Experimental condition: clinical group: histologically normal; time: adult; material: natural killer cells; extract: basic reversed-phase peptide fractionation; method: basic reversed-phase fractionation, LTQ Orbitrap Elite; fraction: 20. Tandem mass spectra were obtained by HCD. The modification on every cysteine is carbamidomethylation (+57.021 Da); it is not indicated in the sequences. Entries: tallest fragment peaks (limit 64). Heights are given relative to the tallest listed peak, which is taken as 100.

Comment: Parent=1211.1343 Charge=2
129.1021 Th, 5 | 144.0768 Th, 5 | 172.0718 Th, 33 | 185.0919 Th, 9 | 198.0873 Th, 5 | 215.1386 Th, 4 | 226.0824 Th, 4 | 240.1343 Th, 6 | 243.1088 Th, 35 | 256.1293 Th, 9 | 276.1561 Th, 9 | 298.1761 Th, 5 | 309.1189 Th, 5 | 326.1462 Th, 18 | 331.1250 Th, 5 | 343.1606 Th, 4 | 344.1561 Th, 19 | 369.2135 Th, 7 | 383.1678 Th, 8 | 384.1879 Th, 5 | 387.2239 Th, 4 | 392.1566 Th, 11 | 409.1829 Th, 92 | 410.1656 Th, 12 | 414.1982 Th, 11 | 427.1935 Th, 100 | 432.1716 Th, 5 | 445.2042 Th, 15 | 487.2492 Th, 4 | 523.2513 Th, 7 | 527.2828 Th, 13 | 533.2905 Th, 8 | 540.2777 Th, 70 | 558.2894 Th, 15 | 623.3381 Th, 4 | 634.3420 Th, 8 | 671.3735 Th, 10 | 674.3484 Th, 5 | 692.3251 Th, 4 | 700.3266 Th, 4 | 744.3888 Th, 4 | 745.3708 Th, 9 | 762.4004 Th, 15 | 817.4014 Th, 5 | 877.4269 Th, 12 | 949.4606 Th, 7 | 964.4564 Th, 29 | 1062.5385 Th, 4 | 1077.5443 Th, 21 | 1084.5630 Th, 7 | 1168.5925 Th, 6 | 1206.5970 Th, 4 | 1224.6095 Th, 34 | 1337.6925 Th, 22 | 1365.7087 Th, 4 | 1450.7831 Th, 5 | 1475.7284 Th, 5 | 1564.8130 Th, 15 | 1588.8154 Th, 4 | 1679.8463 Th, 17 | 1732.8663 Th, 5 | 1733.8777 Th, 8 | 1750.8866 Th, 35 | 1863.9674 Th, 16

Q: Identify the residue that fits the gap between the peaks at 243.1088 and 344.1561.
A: The peaks are 101.0473 apart, matching threonine (T) with residue mass 101.0477.

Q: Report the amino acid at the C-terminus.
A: Residue: glutamate (E).

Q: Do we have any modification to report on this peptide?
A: Yes. Modification entry: carbamylation on the N-terminus.

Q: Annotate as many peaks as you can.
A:
276.1561  y2 +KE
533.2905  y4 +KE
634.3420  y5 +T
762.4004  y6 +Q
877.4269  y7 +D
964.4564  y8 +S
1077.5443  y9 +L
1224.6095  y10 +F
1337.6925  y11 +I
1450.7831  y12 +I
1564.8130  y13 +N
1679.8463  y14 +D
1750.8866  y15 +A
1863.9674  y16 +I
172.0718  b1 +[Carbamyl]-Q
243.1088  b2 +A
344.1561  b3 +T
445.2042  b4 +T
558.2894  b5 +I
671.3735  b6 +I
1084.5630  b10
744.3888  y6-H2O
745.3708  y6-NH3
1206.5970  y10-H2O
1732.8663  y15-H2O
226.0824  b2-NH3
326.1462  b3-H2O
427.1935  b4-H2O
540.2777  b5-H2O
144.0768  a1
215.1386  internal TI
331.1250  internal SDQ
343.1606  internal DNI
387.2239  internal ATTI
414.1982  internal IADN
432.1716  internal SDQT
487.2492  internal QTKE
1733.8777  y15-H2O iso1

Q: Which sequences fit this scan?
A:
1. [Carbamyl]-QATTIIADNIIFLSDQTKEKE - 99%

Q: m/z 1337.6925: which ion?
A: mz=1337.6925; ion=y11; description=the last 11 residues (IFLSDQTKEKE), charge 1+